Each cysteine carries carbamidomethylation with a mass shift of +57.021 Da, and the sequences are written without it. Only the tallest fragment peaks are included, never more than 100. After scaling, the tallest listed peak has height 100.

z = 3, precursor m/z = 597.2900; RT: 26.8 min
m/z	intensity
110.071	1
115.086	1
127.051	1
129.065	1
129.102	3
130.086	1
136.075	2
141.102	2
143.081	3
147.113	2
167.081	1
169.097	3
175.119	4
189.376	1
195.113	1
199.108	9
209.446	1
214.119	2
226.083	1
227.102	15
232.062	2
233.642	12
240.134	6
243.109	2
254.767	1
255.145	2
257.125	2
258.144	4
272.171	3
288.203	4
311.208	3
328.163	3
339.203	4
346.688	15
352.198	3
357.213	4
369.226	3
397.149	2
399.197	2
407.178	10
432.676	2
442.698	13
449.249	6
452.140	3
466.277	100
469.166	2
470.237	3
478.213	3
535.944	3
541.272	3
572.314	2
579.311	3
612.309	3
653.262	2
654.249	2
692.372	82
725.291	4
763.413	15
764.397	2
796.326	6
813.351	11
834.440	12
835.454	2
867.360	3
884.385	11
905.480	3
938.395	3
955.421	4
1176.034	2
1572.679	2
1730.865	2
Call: GDNQAGGAAAAAAAPEPPPR as its M+1 isotope, probability 90%
PTMs: none
Share of listed intensity explained: 78%
Bond coverage: 9 of 19
Protein: Insulin receptor substrate 4 (IRS4, O14654)
Neutral mass: 1788.848 Da (M+1 peak)
Fragment annotation:
115.09,internal AA-CO
129.07,internal AG
141.10,internal AP-CO
143.08,internal AA
169.10,internal AP
175.12,y1+
195.11,internal PP
199.11,internal PE-CO
214.12,internal AAA
227.10,internal PE
233.64,y4++
240.13,internal AAP
243.11,internal NQ
255.15,y2-NH3+
257.13,internal QAG
272.17,y2+
346.69,y6++
352.20,y3-NH3+
369.23,y3+
397.15,b4-H2O+
449.25,y4-NH3+
466.28,y4+
469.17,b5-NH3+
653.26,b8-H2O+
654.25,b8-NH3+
692.37,y6+
725.29,b9-NH3+
763.41,y7+
796.33,b10-NH3+
813.35,b10+
834.44,y8+
867.36,b11-NH3+
884.39,b11+
905.48,y9+
938.40,b12-NH3+
955.42,b12+

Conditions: Sample: Homo sapiens. The peptides come from proteins digested with trypsin. The method of fragmentation was HCD.